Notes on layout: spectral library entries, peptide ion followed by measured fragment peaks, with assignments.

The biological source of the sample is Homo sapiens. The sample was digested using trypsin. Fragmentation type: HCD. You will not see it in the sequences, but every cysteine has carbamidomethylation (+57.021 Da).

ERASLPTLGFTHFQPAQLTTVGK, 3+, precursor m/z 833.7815
101.071 7 immonium Q
110.071 39 immonium H
120.081 19 immonium F
129.102 13 y1-H2O
130.086 6 y1-NH3
147.113 18 y1
186.125 13 y2-H2O
204.135 52 y2
297.158 11 QPA internal
303.204 21 y3
404.255 12 y4
505.301 13 y5
537.296 6
557.307 12 b5
587.316 6 b11²⁺
641.851 11
646.840 11 b12-H2O²⁺
647.338 12 b12-NH3²⁺
655.849 33 b12²⁺
663.868 12 y12²⁺
693.705 6
714.387 9 y13²⁺
715.387 12
727.055 10
729.380 26 b13²⁺
737.904 7
738.396 8
755.409 9 b7
779.418 15 y14-NH3²⁺
790.774 7 y22³⁺
793.412 100 b14²⁺
816.433 7 y15²⁺
819.113 8
819.427 12
819.785 9
822.115 8
822.436 8
827.782 24 p-H2O³⁺
868.479 9 b8
877.458 25 b16²⁺
914.530 58 y9
925.511 18 b9
941.487 46 b17²⁺
998.021 13 b18²⁺
998.529 22 b18²⁺ M+1
1025.562 6 y10-NH3
1026.554 6
1039.546 7 b19-H2O²⁺
1040.053 11 b19-NH3²⁺
1042.588 21 y10
1048.550 11 b19²⁺
1072.592 14 b10
1081.079 6
1081.562 10
1090.073 19 b20-H2O²⁺
1099.066 11 b20²⁺
1099.586 9
1145.632 8 a11
1149.119 11
1155.614 11 b11-H2O
1173.627 28 b11
1177.622 6
1189.656 26 y11
1326.688 8
Match confidence: 0.98

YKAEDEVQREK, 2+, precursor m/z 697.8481
110.071 3
129.092 3
129.102 100 y1-H2O
130.086 2 y1-NH3
136.075 28 immonium Y
138.055 7
149.044 3
160.660 2
167.055 2
175.118 2
221.084 2
225.042 3
228.134 6 VQ internal
239.094 10
247.143 7
259.104 2
275.138 9 b2-NH3
292.165 26 b2
295.104 3
299.061 3
345.193 3 b3-H2O
357.177 3 EVQ internal
363.202 8 b3
432.255 3 y3
434.338 2
447.343 2
520.244 6
541.575 2
543.272 3
552.267 18 y9²⁺
552.700 3
558.474 6
560.313 4 y4
577.267 20
577.906 2
607.269 2 b5
607.805 7 y10-NH3²⁺
616.317 24 y10²⁺
633.796 3
642.676 3
659.381 10 y5
685.300 4
688.843 7 p-H2O²⁺
689.341 8 p-NH3²⁺
703.311 7
704.103 3
729.619 2
740.327 4
788.428 20 y6
797.356 8
828.995 2
838.378 4
854.367 4
886.427 2 y7-NH3
903.446 17 y7
911.393 10
923.391 4
924.364 2
975.428 11
1014.487 3 y8-H2O
1032.487 17 y8
1085.517 4 y9-H2O
1103.529 72 y9
1105.519 3
Match confidence: 0.99